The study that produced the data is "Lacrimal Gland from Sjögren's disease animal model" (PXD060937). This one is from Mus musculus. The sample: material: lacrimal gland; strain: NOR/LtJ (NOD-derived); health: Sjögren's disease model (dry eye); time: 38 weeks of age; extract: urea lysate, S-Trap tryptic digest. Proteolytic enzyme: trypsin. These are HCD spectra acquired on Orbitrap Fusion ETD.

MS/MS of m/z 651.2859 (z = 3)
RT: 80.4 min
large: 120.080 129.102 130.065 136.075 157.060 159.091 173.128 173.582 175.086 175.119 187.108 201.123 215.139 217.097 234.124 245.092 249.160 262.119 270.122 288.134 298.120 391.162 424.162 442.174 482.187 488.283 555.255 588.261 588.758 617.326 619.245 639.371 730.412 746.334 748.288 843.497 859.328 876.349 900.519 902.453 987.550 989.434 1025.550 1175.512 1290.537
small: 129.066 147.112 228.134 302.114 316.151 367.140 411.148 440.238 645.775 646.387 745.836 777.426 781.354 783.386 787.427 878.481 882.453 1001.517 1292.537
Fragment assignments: 175.119 (y(1)), 411.148 (y(3)), 482.187 (y(4)), 619.245 (y(5)), 748.288 (y(6)), 876.349 (y(7)), 989.434 (y(8)), 1175.512 (y(9)), 588.261 (y(9) 2+), 1290.537 (y(10)), 645.775 (y(10) 2+), 745.836 (y(12) 2+), 781.354 (y(13) 2+), 262.119 (b(2)), 391.162 (b(3)), 859.328 (y(7)-NH3), 245.092 (b(2)-NH3), 234.124 (a(2)), 316.151 (internal SLD), 120.080 (imm F), 159.091 (imm W), 588.758 (y(9) 2+ iso1), 746.334 (y(12) 2+ iso1)
What it could be:
- NFEASLDWLQEHAC(mmts)SR 0.99
Elemental formula: C83H122N24O27S2; Theoretical neutral mass: 1950.8353 Da; Backbone bonds with an ion: 12 of 15; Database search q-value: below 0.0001; From protein: Leucine--tRNA ligase, cytoplasmic (Lars1, Q8BMJ2); Protein positions: 562-577; Organism: Mus musculus